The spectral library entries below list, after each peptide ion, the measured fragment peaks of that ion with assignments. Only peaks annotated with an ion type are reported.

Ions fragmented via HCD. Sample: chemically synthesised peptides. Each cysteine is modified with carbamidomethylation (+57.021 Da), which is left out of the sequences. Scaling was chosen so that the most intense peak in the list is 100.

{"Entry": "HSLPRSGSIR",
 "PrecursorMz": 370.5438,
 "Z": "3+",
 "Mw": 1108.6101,
 "peakList": [[110.071,100,"immonium H"],[112.087,4,"immonium R-NH3"],[158.093,4,"y1-NH3+"],[173.128,21,"internal SL-CO"],[175.119,25,"y1+"],[183.113,2,"internal SL-H2O"],[197.103,3,"a2+"],[201.123,3,"internal SL"],[207.088,2,"b2-H2O+"],[225.098,10,"b2+"],[254.161,2,"internal PR"],[288.204,2,"y2+"],[320.172,2,"b3-H2O+"],[329.684,3,"y6-NH3++"],[338.181,5,"b3+"],[364.540,10,"parent-H2O+++"],[375.236,2,"y3+"],[378.212,17,"y7-NH3++"],[386.724,15,"y7++"],[402.709,2,"b8-H2O++"],[411.715,3,"b8++"],[432.255,6,"y4+"],[434.756,2,"y8-NH3++"],[443.267,18,"y8++"],[477.779,5,"y9-H2O++"],[485.247,2,"internal PRSGS"],[486.783,90,"y9++"],[501.278,2,"y5-H2O+"],[519.288,15,"y5+"],[598.331,3,"internal PRSGSI"],[658.364,4,"y6-NH3+"],[755.415,18,"y7-NH3+"]]}
Posterior probability: 99%

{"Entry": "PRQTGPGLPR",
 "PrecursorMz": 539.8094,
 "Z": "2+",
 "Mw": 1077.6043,
 "peakList": [[112.087,6,"immonium R-NH3"],[143.118,11,"internal GL-CO"],[171.113,13,"internal GL"],[175.119,25,"y1+"],[237.134,12,"b2-NH3+"],[254.161,35,"b2+"],[255.145,50,"y2-NH3+"],[272.171,20,"y2+"],[365.191,7,"b3-NH3+"],[404.230,10,"b8++"],[482.771,16,"y9-NH3++"],[491.284,9,"y9++"],[530.807,22,"parent-H2O++"],[531.299,100,"parent-NH3++"],[596.354,16,"y6+"],[697.400,19,"y7+"],[779.453,24,"a8+"],[807.447,50,"b8+"],[825.459,47,"y8+"],[964.528,9,"y9-NH3+"]]}
Posterior probability: 99%

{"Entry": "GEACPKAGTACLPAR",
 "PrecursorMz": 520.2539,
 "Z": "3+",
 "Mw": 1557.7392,
 "peakList": [[133.043,36,"immonium C(cam)"],[159.077,48,"a2+"],[169.097,6,"internal PA"],[172.108,14,"y3++"],[175.119,35,"y1+"],[187.071,58,"b2+"],[204.080,8,"internal AC-CO"],[226.155,40,"internal PK"],[232.074,19,"internal AC"],[246.156,6,"y2+"],[258.108,14,"b3+"],[297.193,8,"internal PKA"],[326.182,18,"y3-NH3+"],[343.209,100,"y3+"],[418.139,6,"b4+"],[455.263,10,"internal PKAGT"],[456.294,37,"y4+"],[522.785,19,"y10++"],[526.301,15,"internal PKAGTA"],[562.308,12,"y11-H2O++"],[562.802,8,"y11-NH3++"],[571.311,61,"y11++"],[616.322,52,"y5+"],[651.329,17,"y12++"],[686.842,20,"y13++"],[788.401,8,"y7+"],[845.429,30,"y8+"],[854.388,8,"b9-H2O+"],[872.394,9,"b9+"],[916.467,48,"y9+"],[943.429,10,"b10+"],[1141.619,15,"y11+"]]}
Posterior probability: 99%